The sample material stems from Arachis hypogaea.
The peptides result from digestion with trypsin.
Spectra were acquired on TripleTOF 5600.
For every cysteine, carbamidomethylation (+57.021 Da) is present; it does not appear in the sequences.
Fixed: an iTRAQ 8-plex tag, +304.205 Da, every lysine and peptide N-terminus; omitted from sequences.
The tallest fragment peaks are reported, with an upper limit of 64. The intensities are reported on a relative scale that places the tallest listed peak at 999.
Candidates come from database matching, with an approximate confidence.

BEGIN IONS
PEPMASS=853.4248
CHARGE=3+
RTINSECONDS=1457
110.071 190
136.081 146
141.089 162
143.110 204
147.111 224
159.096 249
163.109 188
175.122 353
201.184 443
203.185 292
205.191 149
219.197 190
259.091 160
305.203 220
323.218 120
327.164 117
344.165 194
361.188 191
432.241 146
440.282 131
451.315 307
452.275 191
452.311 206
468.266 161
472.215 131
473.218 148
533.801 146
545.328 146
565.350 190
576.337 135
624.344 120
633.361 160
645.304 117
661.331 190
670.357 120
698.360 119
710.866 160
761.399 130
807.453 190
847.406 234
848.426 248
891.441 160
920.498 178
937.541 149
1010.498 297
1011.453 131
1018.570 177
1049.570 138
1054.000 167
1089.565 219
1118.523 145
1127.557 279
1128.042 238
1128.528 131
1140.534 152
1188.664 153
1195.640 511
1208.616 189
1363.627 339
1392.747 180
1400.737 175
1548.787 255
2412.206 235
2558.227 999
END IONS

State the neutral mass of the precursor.
2557.253 Da; that is (m/z − 1.00728) times 3.

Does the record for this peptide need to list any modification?
Modifications to report: none.

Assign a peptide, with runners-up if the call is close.
FITRDEEPQQYWQTAGER (prob. 0.99)

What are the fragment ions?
{"b_7": 1195.640, "y_1": 175.122, "y_11": 1363.627, "b_10": 1548.787, "b_16 2+": 1128.042, "y_7": 847.406, "b_1": 452.275, "y_3": 361.188, "y_6": 661.331, "b_5-NH3": 920.498, "y_17 2+": 1054.000, "b_9 2+": 710.866, "b_5": 937.541, "b_6 2+": 533.801, "b_6-NH3": 1049.570}

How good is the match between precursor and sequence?
The calculated value is m/z 853.4241, and the resulting error is +0.8 ppm.

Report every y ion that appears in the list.
y1, y3, y6, y7, y11 and y17.